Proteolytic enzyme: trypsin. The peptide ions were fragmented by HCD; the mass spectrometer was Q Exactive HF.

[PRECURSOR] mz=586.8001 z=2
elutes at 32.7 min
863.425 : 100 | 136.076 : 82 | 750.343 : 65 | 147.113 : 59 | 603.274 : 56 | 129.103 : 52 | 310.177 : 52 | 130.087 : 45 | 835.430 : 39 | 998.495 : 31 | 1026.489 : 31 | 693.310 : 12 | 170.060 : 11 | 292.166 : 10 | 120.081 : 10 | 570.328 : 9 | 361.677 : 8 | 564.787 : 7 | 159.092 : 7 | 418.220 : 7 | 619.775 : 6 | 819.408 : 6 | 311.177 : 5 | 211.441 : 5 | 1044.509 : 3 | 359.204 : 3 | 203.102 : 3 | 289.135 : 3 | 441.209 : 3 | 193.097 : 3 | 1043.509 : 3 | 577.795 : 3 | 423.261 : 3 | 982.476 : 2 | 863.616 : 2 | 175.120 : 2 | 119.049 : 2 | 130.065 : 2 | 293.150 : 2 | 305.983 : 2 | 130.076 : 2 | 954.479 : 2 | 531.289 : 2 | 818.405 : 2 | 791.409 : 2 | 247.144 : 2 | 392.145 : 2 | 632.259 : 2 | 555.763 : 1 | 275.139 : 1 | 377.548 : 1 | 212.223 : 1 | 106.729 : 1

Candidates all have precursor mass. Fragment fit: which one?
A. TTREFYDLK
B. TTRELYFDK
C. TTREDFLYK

Final answer: C, TTREDFLYK.

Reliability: almost certain
Matched peaks:
120.081	imm(F)
129.103	y1-H2O
130.087	y1-NH3
136.076	imm(Y)
147.113	y1
203.102	b2
292.166	y2-H2O
293.150	y2-NH3
310.177	y2
359.204	b3
392.145	int. EDF
423.261	y3
570.328	y4
577.795	prec-H2O++
603.274	b5
750.343	b6
835.430	a7
863.425	b7
998.495	a8
1026.489	b8